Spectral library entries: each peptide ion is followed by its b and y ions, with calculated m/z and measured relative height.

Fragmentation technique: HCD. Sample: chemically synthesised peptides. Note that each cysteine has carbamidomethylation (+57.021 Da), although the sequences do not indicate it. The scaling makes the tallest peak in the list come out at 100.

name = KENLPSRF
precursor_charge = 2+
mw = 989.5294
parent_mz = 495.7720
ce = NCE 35
Mass;INTENSITY;annotation
166.086;5;y1
253.640;2;y4^2+
258.145;10;b2
322.187;2;y2
372.188;5;b3
409.219;5;y3
413.233;5;b7^2+
485.272;9;b4
506.272;100;y4
582.325;1;b5
619.356;21;y5
669.357;1;b6
733.399;76;y6
862.442;69;y7

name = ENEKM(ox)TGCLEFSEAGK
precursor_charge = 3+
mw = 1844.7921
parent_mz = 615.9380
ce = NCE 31
Mass;INTENSITY;annotation
147.113;19;y1
204.134;21;y2
244.093;5;b2
246.127;5;y5^2+
275.171;34;y3
404.214;13;y4
491.246;46;y5
638.314;100;y6
737.339;3;y13^2+
767.357;84;y7
880.441;53;y8
966.366;9;b8
1040.472;11;y9

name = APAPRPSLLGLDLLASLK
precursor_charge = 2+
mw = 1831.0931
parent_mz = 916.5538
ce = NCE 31
Mass;INTENSITY;annotation
147.113;33;y1
169.097;9;b2
240.134;6;b3
260.197;29;y2
347.229;49;y3
418.266;33;y4
452.274;3;b9^2+
465.287;2;y9^2+
480.785;4;b10^2+
493.288;8;b5
531.350;12;y5
537.327;8;b11^2+
594.840;100;b12^2+
644.434;22;y6
651.382;56;b13^2+
707.924;22;b14^2+
743.443;11;b15^2+
759.461;4;y7
786.959;7;b16^2+
790.457;5;b8
796.990;9;y15^2+
832.509;10;y16^2+
881.035;3;y17^2+
929.567;2;y9
960.562;7;b10
1073.647;9;b11
1188.674;58;b12
1301.758;23;b13
1339.820;5;y13
1414.842;17;b14
1485.879;21;b15
1572.911;10;b16
1685.995;4;b17

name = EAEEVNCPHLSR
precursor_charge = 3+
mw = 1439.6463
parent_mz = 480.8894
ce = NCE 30
Mass;INTENSITY;annotation
175.119;14;y1
201.087;13;b2
256.651;11;y4^2+
262.151;17;y2
305.177;18;y5^2+
330.130;2;b3
375.235;17;y3
385.192;23;y6^2+
442.214;43;y7^2+
491.748;29;y8^2+
512.294;14;y4
556.269;16;y9^2+
609.347;100;y5
620.791;4;y10^2+
769.377;18;y6
883.420;19;y7
982.489;4;y8

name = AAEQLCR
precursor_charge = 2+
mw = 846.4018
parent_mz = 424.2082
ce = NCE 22
Mass;INTENSITY;annotation
143.081;58;b2
175.119;23;y1
272.124;17;b3
288.650;4;y4^2+
335.150;47;y2
353.171;39;y5^2+
388.690;26;y6^2+
400.183;6;b4
448.234;51;y3
513.267;3;b5
576.292;65;y4
673.297;2;b6
705.335;100;y5
776.372;15;y6

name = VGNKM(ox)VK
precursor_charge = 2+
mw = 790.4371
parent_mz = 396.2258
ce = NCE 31
Mass;INTENSITY;annotation
147.113;96;y1
546.270;60;b5
692.376;100;y6

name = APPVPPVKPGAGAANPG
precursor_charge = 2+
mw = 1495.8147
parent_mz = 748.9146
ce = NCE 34
Mass;INTENSITY;annotation
169.097;66;b2
173.092;100;y2
266.150;83;b3
287.135;8;y3
365.218;45;b4
462.271;4;b5
534.814;2;b12^2+
566.809;7;y13^2+
570.332;9;b13^2+
605.851;2;b14^2+
616.343;1;y14^2+
658.392;2;b7
711.342;32;y9
713.396;6;y16^2+
786.487;2;b8
839.437;8;y10
938.505;2;y11
1035.558;8;y12
1068.620;1;b12
1132.611;93;y13
1139.657;4;b13
1210.694;4;b14
1231.679;3;y14
1324.737;15;b15
1328.732;15;y15